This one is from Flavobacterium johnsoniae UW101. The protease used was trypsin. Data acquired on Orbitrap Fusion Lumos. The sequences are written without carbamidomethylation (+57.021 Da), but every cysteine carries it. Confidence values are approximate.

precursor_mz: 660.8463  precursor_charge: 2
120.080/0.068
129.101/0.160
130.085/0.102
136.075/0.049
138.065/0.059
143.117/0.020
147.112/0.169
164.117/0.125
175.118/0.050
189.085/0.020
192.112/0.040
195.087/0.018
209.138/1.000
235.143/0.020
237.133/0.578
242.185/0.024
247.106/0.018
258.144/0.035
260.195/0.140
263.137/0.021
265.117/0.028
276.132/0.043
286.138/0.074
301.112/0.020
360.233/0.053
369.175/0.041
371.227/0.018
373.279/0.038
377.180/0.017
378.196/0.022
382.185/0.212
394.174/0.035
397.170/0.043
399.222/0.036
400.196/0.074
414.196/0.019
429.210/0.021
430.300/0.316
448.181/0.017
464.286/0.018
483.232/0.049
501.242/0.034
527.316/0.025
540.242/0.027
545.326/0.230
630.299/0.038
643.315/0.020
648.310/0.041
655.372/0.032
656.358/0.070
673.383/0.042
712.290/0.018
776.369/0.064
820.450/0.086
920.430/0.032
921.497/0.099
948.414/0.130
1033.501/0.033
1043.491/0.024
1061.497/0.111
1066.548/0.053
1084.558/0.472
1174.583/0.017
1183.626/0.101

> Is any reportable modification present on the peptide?
The answer is yes: deamidation on N7.

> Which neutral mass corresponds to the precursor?
Computed: 1319.678 Da. Method: (m/z − 1.00728) × 2.

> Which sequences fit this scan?
HVYTFQN[Deamidated]GLIK [99%]

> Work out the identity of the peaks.
120.080  imm. F
129.101  y_1-H2O
130.085  y_1-NH3
136.075  imm. Y
147.112  y_1
209.138  a_2
235.143  internal VY-CO
237.133  b_2
242.185  y_2-H2O
247.106  internal YT-H2O
260.195  y_2
263.137  internal VY
265.117  internal YT
276.132  internal FQ
286.138  internal N[Deamidated]GL
301.112  internal QN[Deamidated]G
373.279  y_3
377.180  internal TFQ
382.185  b_3-H2O
399.222  internal N[Deamidated]GLI
400.196  b_3
414.196  internal QN[Deamidated]GL
430.300  y_4
448.181  internal FQN[Deamidated]G
483.232  b_4-H2O
501.242  b_4
540.242  internal YTFQ
545.326  y_5
630.299  b_5-H2O
648.310  b_5
656.358  y_6-NH3
673.383  y_6
776.369  b_6
820.450  y_7
921.497  y_8
948.414  b_8
1033.501  a_9
1043.491  b_9-H2O
1061.497  b_9
1066.548  y_9-H2O
1084.558  y_9
1174.583  b_10
1183.626  y_10

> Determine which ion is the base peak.
m/z 209.138 corresponds to a_2, i.e. the first 2 residues (HV), charge 1+, minus CO.